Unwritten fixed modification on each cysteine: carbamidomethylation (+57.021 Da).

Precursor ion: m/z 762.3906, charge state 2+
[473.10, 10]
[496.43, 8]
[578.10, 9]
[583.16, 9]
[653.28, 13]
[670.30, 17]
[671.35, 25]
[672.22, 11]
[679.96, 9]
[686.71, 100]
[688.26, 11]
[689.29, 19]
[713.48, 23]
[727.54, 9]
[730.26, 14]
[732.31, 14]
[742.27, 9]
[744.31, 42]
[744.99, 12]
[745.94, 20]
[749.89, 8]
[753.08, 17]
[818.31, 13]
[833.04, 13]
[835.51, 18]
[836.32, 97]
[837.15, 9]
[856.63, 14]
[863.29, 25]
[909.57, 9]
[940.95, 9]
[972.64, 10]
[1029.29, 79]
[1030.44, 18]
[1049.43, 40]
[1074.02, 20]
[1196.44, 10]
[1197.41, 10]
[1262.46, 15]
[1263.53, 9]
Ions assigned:
689.29 y7
836.32 y8
1049.43 y10
1196.44 y11
688.26 b6
835.51 b7
670.30 b6-18
671.35 b6-17
1262.46 b12-18
818.31 y8-18 or b7-17
837.15 y8 iso1
First choice: LTLFNVFGDDASPK
Certainty: 90%
Modifications: none
Formula: C70H106N16O22
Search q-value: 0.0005

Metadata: For digestion, trypsin was used. The spectra were recorded with CID fragmentation. Expect fragment mass errors of up to 0.5 m/z.